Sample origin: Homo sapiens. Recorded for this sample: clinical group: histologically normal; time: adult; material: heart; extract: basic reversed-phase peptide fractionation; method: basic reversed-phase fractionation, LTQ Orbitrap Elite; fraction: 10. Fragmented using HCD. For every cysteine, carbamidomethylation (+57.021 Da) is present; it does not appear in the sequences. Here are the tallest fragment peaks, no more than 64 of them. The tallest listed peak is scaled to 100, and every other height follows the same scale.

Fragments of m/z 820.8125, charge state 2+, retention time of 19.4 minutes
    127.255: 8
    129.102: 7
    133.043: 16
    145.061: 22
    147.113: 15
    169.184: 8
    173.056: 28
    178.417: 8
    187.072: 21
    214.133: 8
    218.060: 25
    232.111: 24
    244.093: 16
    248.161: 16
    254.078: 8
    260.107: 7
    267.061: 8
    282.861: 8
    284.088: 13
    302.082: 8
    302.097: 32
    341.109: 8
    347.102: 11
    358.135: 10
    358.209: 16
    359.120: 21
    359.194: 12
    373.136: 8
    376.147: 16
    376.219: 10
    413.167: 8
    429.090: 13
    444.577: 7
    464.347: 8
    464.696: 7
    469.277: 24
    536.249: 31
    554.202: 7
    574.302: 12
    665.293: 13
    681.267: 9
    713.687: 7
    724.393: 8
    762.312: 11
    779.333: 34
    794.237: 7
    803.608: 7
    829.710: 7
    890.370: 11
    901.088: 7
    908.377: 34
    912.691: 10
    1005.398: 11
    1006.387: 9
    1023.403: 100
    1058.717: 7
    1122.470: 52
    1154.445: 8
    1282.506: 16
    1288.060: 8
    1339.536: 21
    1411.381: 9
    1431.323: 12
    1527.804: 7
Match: DGEGCVDENECQTK
Est. probability: 0.99
Alternatives: none close
Mods: only the fixed ones
Formula: C61H97N19O30S2
Mass error: +0.9 ppm
Bond coverage: 12 of 13
From protein: Fibrillin-1 (FBN1, P35555)
Taxon: Homo sapiens
Neutral mass: 1639.610 Da
Residues whose order the peaks leave open: D1-G2
Peak annotations: 1023.403: y8+ | 1122.470: y9+ | 779.333: y6+ | 908.377: y7+ | 302.097: b3+ | 536.249: y4+ | 173.056: b2+ | 218.060: int GC | 232.111: int CV-CO | 145.061: a2+ | 187.072: int GE | 1339.536: y11+ | 359.120: b4+ | 1282.506: y10+ | 244.093: int EN | 358.209: y3-H2O+ | 248.161: y2+ | 133.043: immonium C(cam) | 147.113: y1+ | 284.088: b3-H2O+ | 665.293: y5+ | 359.194: y3-NH3+ | 1005.398: y8-H2O+ | 890.370: y7-H2O+ | 347.102: int EGC | 762.312: y6-NH3+ | 376.219: y3+ | 1006.387: y8-NH3+ | 341.109: b4-H2O+ | 373.136: int ENE | 260.107: int CV | 129.102: y1-H2O+